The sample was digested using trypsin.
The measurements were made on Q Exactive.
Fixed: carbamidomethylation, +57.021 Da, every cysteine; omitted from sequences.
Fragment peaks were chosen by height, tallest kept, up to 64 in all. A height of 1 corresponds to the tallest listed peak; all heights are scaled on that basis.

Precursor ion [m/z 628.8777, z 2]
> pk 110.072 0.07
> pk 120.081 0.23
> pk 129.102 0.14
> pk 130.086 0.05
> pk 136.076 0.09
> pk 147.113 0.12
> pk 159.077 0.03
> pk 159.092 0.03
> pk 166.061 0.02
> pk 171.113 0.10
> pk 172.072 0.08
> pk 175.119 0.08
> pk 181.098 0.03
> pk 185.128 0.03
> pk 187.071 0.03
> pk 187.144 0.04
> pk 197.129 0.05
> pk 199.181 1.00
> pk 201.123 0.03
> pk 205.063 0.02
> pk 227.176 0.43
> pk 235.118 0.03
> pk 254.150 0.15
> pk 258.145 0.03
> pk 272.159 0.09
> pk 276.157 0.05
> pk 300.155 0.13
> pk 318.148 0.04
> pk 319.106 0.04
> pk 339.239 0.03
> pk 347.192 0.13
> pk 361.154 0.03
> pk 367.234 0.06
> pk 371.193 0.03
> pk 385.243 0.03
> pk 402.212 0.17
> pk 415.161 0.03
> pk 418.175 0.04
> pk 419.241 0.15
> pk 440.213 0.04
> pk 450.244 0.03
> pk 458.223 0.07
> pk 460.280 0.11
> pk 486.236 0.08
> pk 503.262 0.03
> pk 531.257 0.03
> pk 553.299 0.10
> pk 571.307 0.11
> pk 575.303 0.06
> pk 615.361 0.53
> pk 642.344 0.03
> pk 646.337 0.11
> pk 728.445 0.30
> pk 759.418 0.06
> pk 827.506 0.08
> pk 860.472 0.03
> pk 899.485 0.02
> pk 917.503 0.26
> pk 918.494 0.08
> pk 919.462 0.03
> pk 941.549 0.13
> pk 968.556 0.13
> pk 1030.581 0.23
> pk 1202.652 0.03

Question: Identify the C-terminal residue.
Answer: Residue: lysine (K).

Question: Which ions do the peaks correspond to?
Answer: 129.10 = y1-H2O | 130.09 = y1-NH3 | 147.11 = y1 | 159.08 = internal GT | 185.13 = internal LA | 187.07 = internal AD | 199.18 = a2 | 227.18 = b2 | 254.15 = internal IGT-H2O | 258.15 = y2-H2O | 272.16 = internal IGT | 276.16 = y2 | 300.16 = internal LAD | 347.19 = y3 | 371.19 = internal ADIA | 385.24 = internal IIGT | 450.24 = y9-H2O²⁺ | 460.28 = y4 | 575.30 = y5 | 646.34 = y6 | 759.42 = y7 | 860.47 = y8 | 899.49 = y9-H2O | 917.50 = y9 | 1030.58 = y10

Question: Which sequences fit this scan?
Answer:
1. IIIGTLADIAEK (confidence 99%)
Likely interfering peptide: LGM[Oxidation]NVIPVPFR [z=2] - 171.11 = b2 | 175.12 = y1 | 318.15 = b3 | 419.24 = y3 | 531.26 = b5 | 615.36 = y5 | 728.45 = y6